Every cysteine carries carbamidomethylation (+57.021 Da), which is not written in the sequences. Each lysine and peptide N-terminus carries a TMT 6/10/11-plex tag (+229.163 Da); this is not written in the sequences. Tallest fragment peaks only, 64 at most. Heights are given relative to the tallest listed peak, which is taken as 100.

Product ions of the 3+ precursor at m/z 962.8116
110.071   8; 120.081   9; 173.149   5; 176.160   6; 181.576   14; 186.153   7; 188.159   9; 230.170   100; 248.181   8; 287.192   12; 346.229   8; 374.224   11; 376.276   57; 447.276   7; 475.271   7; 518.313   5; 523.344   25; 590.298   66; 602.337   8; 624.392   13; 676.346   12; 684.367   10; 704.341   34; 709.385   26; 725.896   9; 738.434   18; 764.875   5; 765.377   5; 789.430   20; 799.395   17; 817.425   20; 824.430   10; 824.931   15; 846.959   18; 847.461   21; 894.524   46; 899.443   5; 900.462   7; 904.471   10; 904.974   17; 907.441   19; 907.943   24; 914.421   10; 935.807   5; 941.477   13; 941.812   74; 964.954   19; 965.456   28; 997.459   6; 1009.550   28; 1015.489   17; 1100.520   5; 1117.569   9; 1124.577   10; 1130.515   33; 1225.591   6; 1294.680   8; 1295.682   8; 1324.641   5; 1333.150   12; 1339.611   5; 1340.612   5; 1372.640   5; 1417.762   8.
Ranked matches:
  GSTDNLM(ox)DDIERAVDDGVNTFK [near certain, 99%]
Modifications: oxidation on M7
Elemental formula: C115[13C]8H198N30[15N]2O45S
Bond coverage: 17 of 21
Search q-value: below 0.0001
Residues whose order the peaks leave open: M7-D8, I10-E11, A13-V14, G17-V18
Explained peaks: 120.081 immonium F, 230.170 cleaved tag, 287.192 b(1), 346.229 a(2), 374.224 b(2), 376.276 y(1), 447.276 a(3), 475.271 b(3), 523.344 y(2), 590.298 b(4), 624.392 y(3), 676.346 a(5), 704.341 b(5), 725.896 y(11)++, 738.434 y(4), 789.430 a(6), 817.425 b(6), 846.959 y(13)++, 847.461 y(13)++ M+1, 894.524 y(6), 900.462 b(7)-CH4SO, 904.471 y(14)++, 904.974 y(14)++ M+1, 941.477 prec-CH4SO+++, 1009.550 y(7), 1015.489 b(8)-CH4SO, 1124.577 y(8), 1130.515 b(9)-CH4SO, 1294.680 y(10), 1295.682 y(10) M+1, 1372.640 b(11)-CH4SO

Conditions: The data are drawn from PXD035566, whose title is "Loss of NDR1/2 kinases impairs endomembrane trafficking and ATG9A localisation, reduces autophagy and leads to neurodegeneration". The sample material stems from Mus musculus. Digestion protease: trypsin. Acquired on Orbitrap Eclipse with HCD.